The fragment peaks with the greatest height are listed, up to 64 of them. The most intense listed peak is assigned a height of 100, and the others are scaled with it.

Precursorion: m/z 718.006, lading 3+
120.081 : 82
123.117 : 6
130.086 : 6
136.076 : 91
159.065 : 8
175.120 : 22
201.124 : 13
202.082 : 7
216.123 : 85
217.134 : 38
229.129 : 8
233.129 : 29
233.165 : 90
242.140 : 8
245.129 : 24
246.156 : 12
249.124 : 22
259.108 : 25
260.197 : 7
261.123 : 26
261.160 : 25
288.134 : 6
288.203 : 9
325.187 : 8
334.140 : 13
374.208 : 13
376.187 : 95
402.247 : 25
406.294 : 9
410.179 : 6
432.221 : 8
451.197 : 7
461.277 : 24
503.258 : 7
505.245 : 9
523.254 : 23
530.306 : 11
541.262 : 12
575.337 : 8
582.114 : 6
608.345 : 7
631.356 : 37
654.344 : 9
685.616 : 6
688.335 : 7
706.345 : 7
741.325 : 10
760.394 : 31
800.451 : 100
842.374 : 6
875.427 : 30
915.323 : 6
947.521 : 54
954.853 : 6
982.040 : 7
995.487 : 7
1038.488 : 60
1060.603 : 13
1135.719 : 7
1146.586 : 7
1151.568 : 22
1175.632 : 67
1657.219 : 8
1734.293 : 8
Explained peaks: imm. F = 120.081; imm. Y = 136.076; y1 = 175.120; y2-17 = 229.129; y2 = 246.156; a2 = 249.124; b2-18 = 259.108; b3 = 334.140; internal PYL = 374.208; y4 = 402.247; internal YPFP = 505.245; y5 = 530.306; y6 = 631.356; y12^2 = 706.345; b6 = 741.325; y7 = 760.394; y8 = 875.427; y9 = 1038.488; y10 = 1151.568
Suggested sequence: EFGYPFPYLYDETQGVAR [99%]
Modifications: none; Calculated mass: 2150.9949 Da; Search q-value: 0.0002; Protein: Thioredoxin family protein (THSYN_04810, A0A2K8U4K5); Protein positions: 97-114; Taxon: Candidatus Thiodictyon
Another precursor seems to contribute: FLDIFPQVTDIK/2 at m/z 718.40, with y2 = 260.197; b2 = 261.160; b3 = 376.187; y5 = 575.337; y7 = 800.451; y8 = 947.521; y9 = 1060.603; y10 = 1175.632

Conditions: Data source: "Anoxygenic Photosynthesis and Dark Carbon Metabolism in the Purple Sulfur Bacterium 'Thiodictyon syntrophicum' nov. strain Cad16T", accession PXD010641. Biological source: Candidatus Thiodictyon syntrophicum str. Cad16. Peptides were produced with trypsin as the protease. Acquisition: HCD on Q Exactive.